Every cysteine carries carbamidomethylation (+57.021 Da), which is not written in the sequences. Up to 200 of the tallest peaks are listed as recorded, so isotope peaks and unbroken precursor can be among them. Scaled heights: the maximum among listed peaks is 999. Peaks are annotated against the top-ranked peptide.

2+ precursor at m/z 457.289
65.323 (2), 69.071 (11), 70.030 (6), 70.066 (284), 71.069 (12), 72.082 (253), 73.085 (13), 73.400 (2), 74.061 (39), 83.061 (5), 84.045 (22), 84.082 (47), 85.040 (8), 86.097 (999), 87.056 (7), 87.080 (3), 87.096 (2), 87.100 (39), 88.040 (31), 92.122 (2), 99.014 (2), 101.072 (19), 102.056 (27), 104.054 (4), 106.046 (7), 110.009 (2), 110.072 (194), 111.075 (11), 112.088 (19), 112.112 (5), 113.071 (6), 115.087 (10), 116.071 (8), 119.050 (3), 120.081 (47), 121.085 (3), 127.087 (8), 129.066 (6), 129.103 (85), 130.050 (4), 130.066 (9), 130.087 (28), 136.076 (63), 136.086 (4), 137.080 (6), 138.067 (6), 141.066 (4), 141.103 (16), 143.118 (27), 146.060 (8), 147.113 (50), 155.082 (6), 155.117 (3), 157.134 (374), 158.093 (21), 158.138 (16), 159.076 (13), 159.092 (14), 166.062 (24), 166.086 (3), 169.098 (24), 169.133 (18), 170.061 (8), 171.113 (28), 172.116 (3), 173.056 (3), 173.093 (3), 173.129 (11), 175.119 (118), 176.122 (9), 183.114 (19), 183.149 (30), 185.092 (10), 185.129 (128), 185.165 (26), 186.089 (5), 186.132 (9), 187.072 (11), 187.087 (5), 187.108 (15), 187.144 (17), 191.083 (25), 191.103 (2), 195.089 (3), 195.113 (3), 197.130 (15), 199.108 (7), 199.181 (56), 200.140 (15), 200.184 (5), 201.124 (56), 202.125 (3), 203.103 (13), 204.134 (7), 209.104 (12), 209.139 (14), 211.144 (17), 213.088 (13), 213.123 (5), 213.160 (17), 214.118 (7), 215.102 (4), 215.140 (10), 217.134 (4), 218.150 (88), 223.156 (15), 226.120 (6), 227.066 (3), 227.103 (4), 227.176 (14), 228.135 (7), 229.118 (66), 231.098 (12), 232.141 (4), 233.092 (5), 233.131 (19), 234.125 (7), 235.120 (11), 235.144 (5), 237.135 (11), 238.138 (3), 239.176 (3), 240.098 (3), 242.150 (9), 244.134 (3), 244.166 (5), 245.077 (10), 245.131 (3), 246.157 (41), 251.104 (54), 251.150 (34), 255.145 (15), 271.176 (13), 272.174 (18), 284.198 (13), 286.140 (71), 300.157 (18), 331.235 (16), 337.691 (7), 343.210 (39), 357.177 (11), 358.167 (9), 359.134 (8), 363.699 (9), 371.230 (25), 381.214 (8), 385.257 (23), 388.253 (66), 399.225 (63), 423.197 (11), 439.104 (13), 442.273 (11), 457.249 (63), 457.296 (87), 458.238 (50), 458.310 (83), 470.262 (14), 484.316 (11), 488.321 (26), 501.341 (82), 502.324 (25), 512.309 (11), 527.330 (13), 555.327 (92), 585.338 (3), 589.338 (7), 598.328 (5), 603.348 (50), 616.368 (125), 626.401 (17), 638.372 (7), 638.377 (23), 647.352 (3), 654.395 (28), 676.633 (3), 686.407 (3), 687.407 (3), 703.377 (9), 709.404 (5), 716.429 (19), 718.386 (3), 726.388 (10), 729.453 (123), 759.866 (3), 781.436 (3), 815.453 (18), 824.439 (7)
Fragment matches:
| m/z | ion |
|---|---|
| 147.11 | y1 +K |
| 218.15 | y2 +A |
| 331.24 | y3 +I |
| 388.25 | y4 +G |
| 501.34 | y5 +L |
| 616.37 | y6 +D |
| 729.45 | y7 +I |
| 185.13 | b2 +AL |
| 129.10 | y1-H2O |
| 130.09 | y1-NH3 |
| 200.14 | y2-H2O |
| 201.12 | y2-NH3 |
| 371.23 | y4-NH3 |
| 484.32 | y5-NH3 |
| 157.13 | a2 |
| 143.12 | internal LG-CO |
| 171.11 | internal LG |
| 199.18 | internal LI-CO |
| 227.18 | internal LI |
| 229.12 | internal ID |
| 242.15 | internal GIA |
| 284.20 | internal LGI |
| 286.14 | internal DLG |
| 399.23 | internal IDLG |
| 84.08 | imm. K-NH3 |
| 86.10 | imm. L/I |
| 88.04 | imm. D |
| 158.14 | a2 M+1 |
| 172.12 | internal LG M+1 |
| 186.13 | b2 M+1 |
| 200.18 | internal LI-CO M+1 |
| 202.13 | y2-NH3 M+1 |
Leading candidate: ALIDLGIAK
Certainty: 0.99
Modifications: none | Monoisotopic mass: 912.5644 Da | Share of listed intensity explained: 48% | Cleavages seen: 7 of 8 | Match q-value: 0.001 | Source protein: Glutamate--tRNA ligase (gltX, A0ABY3YZH6) | Taxon: Streptomyces rimosus | Precursor neutral mass: 912.563 Da

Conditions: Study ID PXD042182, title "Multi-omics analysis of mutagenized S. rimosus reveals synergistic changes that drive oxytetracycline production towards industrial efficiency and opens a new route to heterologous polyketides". The sample is from Streptomyces rimosus subsp. rimosus. Sample conditions: material: cells. Proteins were subjected to digestion with trypsin. Tandem mass spectra were obtained on Q Exactive HF. Peaks come from MaxQuant's processed lists, in which most multiply charged fragments are given as 1+.